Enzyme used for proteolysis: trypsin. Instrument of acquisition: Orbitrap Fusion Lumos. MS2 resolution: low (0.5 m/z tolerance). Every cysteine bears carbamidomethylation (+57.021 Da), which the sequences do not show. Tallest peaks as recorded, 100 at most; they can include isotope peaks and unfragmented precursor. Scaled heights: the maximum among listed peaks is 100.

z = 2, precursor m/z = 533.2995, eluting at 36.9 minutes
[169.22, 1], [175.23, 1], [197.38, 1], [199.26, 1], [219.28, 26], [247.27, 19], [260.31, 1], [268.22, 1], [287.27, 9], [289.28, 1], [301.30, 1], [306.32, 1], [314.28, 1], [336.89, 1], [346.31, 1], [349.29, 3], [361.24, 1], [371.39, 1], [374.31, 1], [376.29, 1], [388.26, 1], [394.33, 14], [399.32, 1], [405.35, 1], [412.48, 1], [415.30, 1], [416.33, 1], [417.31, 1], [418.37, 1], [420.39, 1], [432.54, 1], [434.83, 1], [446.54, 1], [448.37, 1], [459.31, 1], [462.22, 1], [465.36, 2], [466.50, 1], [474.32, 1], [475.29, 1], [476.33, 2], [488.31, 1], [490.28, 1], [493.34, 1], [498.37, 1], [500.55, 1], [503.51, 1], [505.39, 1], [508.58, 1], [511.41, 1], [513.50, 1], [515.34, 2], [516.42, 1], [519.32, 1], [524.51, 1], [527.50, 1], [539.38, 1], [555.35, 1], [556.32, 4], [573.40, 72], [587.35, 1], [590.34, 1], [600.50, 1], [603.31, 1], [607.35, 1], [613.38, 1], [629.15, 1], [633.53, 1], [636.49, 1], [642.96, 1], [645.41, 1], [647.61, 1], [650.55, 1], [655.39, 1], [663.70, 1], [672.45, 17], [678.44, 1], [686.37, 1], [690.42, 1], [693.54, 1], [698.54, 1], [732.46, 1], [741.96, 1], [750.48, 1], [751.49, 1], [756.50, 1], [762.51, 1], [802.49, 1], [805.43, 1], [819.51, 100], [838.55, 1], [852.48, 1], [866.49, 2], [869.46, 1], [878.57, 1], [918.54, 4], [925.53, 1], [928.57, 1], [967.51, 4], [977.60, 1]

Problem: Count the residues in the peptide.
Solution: Residues: 9.

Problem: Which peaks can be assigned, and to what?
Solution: 219.28 -> a2; 247.27 -> b2; 287.27 -> y5^2; 394.33 -> b3; 465.36 -> a4; 476.33 -> y4; 556.32 -> y5-NH3; 573.40 -> y5; 672.45 -> y6; 819.51 -> y7; 918.54 -> y8

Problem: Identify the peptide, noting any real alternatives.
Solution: FVFVPAVMR (near certain, 99%)

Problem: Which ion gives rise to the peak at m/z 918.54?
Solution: Peak m/z 918.54 -> y8: the last 8 residues (VFVPAVMR), charge 1+.

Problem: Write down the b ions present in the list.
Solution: b2 and b3.